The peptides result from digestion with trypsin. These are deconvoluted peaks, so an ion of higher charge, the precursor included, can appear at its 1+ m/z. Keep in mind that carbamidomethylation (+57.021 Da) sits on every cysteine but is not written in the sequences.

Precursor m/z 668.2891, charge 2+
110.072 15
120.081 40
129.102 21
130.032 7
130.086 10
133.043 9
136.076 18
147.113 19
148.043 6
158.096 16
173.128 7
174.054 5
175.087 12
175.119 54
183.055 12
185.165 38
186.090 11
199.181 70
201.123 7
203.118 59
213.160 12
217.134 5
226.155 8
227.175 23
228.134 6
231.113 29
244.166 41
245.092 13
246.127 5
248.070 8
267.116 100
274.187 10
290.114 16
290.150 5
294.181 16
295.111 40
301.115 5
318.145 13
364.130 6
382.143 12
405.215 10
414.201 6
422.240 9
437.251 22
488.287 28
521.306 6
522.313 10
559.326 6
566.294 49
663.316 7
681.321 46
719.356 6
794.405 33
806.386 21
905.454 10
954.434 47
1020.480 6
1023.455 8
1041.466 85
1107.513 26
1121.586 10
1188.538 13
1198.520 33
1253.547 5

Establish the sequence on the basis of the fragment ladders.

Precursor neutral mass is 1334.564 Da (m/z 668.2891, charge state 2+).

y series, read from the C-terminus, beginning at water plus a proton (19.018):
y1 175.119: +156.101 = R
y2 274.187: +99.068 = V
y3 437.251: +163.064 = Y
y4 566.294: +129.043 = E
y5 681.321: +115.027 = D
y6 794.405: +113.084 = L/I
y7 954.434: +160.029 = C(+57.02)
y8 1041.466: +87.032 = S
y9 1188.538: +147.072 = F
Gap between the last y ion and the whole peptide (MH+): 147.03 = M(+15.99)

b ions in order from the N-terminus, measured from a proton (1.007):
b2 295.111: +294.104 = tentatively F + M(+15.99), or M + Y, order unknown
b3 382.143: +87.032 = S

Match = M(ox)FSCLDEYVR, mass (calc.) = 1334.564 Da. These steps cannot tell L from I.

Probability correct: 99%
Peaks accounted for: y1 +R = 175.119 | y2 +V = 274.187 | y3 +Y = 437.251 | y4 +E = 566.294 | y5 +D = 681.321 | y6 +L = 794.405 | y7 +C = 954.434 | y8 +S = 1041.466 | y9 +F = 1188.538 | b2 +M(ox)F = 295.111 | b3 +S = 382.143 | y5-H2O = 663.316 | y8-H2O = 1023.455 | b2-CH4SO = 231.113 | b3-CH4SO = 318.145 | b3-H2O = 364.130 | a2 = 267.116 | internal SC = 248.070 | imm F = 120.081 | imm C(cam) = 133.043 | imm Y = 136.076